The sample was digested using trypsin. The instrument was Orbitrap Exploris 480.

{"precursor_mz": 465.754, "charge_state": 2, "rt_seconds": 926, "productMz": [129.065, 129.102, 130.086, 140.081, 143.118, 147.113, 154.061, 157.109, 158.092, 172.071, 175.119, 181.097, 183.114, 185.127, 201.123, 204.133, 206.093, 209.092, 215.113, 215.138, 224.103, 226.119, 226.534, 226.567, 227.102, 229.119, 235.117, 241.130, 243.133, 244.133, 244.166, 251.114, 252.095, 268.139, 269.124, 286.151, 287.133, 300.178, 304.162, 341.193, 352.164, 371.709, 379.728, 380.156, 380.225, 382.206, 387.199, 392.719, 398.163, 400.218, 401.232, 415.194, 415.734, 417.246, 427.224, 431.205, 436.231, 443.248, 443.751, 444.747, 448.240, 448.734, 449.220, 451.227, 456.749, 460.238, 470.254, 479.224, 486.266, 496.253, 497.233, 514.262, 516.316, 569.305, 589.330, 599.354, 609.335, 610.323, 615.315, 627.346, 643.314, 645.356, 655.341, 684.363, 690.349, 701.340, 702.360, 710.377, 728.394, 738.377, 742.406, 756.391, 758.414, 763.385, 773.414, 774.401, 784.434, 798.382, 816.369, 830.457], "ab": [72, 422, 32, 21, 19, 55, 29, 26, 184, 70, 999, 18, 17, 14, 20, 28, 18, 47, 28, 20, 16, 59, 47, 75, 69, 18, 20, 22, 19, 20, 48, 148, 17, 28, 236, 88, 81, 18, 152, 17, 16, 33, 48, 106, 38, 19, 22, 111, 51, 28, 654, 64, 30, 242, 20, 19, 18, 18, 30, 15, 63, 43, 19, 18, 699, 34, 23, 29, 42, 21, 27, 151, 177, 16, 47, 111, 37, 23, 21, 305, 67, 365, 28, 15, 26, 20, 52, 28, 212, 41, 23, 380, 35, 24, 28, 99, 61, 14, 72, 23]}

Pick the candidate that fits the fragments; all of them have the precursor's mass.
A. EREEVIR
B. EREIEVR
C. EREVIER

Option: C; peptide: EREVIER. Count of matched b and y ions: 8 for A, 7 for B and 11 for C.

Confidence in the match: very strong
Explained peaks:
175.119 y1
456.749 precursor-H2O++
401.232 y6++
756.391 b6
645.356 y5
627.346 b5
417.246 y3
269.124 b2-NH3
728.394 a6
158.092 y1-NH3
516.316 y4
304.162 y2
514.262 b4
599.354 a5
392.719 y6-NH3++
286.151 b2
287.133 y2-NH3
415.194 b3
784.434 y6-NH3
398.163 b3-NH3
486.266 a4
738.377 b6-H2O
609.335 b5-H2O
400.218 y3-NH3
268.139 b2-H2O
497.233 b4-NH3
157.109 y1-H2O
610.323 b5-NH3
387.199 a3
496.253 b4-H2O
201.123 internal EV-CO
215.138 internal IE-CO
243.133 internal IE
229.119 internal EV